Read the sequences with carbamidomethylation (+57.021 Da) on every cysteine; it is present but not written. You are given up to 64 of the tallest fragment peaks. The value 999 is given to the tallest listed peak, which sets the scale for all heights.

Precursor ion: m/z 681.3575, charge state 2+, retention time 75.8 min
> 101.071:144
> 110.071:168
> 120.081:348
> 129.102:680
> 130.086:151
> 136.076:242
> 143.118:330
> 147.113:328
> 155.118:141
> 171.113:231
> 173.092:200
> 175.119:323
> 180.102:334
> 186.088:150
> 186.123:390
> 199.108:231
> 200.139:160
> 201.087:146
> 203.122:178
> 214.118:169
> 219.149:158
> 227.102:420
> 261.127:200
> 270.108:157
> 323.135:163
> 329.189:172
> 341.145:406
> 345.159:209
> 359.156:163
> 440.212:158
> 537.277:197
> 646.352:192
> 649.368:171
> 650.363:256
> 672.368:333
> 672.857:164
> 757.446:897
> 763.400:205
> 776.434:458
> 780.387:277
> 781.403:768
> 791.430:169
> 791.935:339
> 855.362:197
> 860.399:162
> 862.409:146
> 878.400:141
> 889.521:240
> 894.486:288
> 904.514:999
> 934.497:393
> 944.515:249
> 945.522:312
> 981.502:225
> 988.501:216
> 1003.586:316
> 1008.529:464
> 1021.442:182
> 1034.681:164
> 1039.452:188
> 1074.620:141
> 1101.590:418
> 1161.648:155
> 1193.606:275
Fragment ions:
175.119,y1
646.352,y5
988.501,y8
1101.590,y9
261.127,b2
101.071,Q immonium
Best hit: LM[Oxidation]LDNLTLQER (0.90)
PTMs: oxidation on M2
Explained intensity: 9%
Bond coverage: 4 of 10
Neutral mass: 1360.700 Da
Order not fixed by the main ion series: L1-M2, D4-L6, T7-E10
Probable co-eluting peptide: EASAVFPETVLAK, 2+, precursor 681.37. Ions: y1 147.113, b2 201.087, b4 359.156, y7 757.446, y8 904.514, y9 1003.586, y10 1074.620, y11 1161.648

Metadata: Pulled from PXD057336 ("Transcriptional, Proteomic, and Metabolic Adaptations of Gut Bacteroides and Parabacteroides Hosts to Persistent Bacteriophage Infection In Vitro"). The proteins were cleaved with trypsin. The peptide ions were fragmented by HCD; the mass spectrometer was Orbitrap Exploris 480.